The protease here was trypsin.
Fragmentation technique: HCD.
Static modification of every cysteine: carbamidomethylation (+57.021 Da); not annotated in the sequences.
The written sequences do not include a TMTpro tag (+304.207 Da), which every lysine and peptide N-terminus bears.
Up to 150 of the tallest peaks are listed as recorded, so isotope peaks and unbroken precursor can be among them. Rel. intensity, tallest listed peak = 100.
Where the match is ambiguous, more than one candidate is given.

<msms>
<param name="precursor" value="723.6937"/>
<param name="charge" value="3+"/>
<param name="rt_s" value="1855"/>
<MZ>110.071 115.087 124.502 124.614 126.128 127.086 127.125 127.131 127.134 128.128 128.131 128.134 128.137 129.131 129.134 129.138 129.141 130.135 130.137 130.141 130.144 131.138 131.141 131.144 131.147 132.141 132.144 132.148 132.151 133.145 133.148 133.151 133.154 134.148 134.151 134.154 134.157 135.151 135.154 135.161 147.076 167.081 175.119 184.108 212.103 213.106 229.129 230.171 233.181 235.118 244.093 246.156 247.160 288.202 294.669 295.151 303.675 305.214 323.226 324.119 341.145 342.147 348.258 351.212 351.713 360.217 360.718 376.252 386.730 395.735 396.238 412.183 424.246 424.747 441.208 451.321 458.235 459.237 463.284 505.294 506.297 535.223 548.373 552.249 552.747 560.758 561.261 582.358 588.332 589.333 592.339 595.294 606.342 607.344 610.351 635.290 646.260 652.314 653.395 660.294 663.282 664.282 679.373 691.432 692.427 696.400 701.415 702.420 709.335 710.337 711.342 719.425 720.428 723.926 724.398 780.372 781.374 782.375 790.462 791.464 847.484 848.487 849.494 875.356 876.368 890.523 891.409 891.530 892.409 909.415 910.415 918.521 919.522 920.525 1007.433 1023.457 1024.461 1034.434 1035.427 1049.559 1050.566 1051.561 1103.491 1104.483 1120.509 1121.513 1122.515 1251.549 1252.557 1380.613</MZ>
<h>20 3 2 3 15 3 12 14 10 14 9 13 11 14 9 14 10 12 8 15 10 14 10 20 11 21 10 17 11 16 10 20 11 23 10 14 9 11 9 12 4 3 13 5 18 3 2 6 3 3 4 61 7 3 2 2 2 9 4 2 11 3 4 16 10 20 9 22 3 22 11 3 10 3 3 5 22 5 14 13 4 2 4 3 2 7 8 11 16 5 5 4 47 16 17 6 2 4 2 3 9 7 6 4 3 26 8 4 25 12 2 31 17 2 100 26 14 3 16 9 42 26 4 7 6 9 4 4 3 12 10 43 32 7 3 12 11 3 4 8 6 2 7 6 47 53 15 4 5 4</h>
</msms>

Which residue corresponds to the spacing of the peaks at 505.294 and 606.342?
A difference of 101.048 is observed; it matches threonine (T), residue mass 101.048.

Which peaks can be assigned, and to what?
175.119 y1, 246.156 y2, 458.235 y4, 595.294 y5, 652.314 y6, 709.335 y7, 780.372 y8, 909.415 y9, 1023.457 y10, 1120.509 y11, 560.758 y11^2, 1251.549 y12, 376.252 b1, 505.294 b2, 606.342 b3, 719.425 b4, 790.462 b5, 847.484 b6, 918.521 b7, 1049.559 b8, 229.129 y2-17, 441.208 y4-17, 635.290 y6-17, 891.409 y9-18, 1103.491 y11-17, 552.249 y11-17^2, 588.332 b3-18, 701.415 b4-18, 348.258 a1, 691.432 a4, 890.523 a7, 184.108 int. PN-28, 212.103 int. PN, 235.118 int. HP, 244.093 int. NE, 341.145 int. PNE, 412.183 int. PNEA, 110.071 imm. H, 305.214 tag ion, 126.128 reporter, 127.125 reporter, 127.131 reporter, 127.134 reporter, 128.128 reporter, 128.131 reporter, 128.134 reporter, 128.137 reporter, 129.131 reporter, 129.134 reporter, 129.138 reporter, 129.141 reporter, 130.135 reporter, 130.137 reporter, 130.141 reporter, 130.144 reporter, 131.138 reporter, 131.141 reporter, 131.144 reporter, 131.147 reporter, 132.141 reporter, 132.144 reporter, 132.148 reporter, 132.151 reporter, 133.145 reporter, 133.148 reporter, 133.151 reporter, 133.154 reporter, 134.148 reporter, 134.151 reporter, 134.154 reporter, 134.157 reporter, 135.151 reporter, 135.154 reporter, 135.161 reporter, 213.106 int. PN isotope, 247.160 y2 isotope, 342.147 int. PNE isotope, 459.237 y4 isotope, 506.297 b2 isotope, 552.747 y11-17^2 isotope, 561.261 y11^2 isotope, 589.333 b3-18 isotope, 607.344 b3 isotope, 702.420 b4-18 isotope, 710.337 y7 isotope, 711.342 y7 2nd isotope, 720.428 b4 isotope, 781.374 y8 isotope, 782.375 y8 2nd isotope, 791.464 b5 isotope, 848.487 b6 isotope, 849.494 b6 2nd isotope, 891.530 a7 isotope, 892.409 y9-18 isotope, 910.415 y9 isotope, 919.522 b7 isotope, 920.525 b7 2nd isotope, 1024.461 y10 isotope, 1050.566 b8 isotope, 1051.561 b8 2nd isotope, 1121.513 y11 isotope, 1122.515 y11 2nd isotope, 1252.557 y12 isotope

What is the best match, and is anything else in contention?
AETLAGAMPNEAGGHPDAR
Reliability: confident, 99%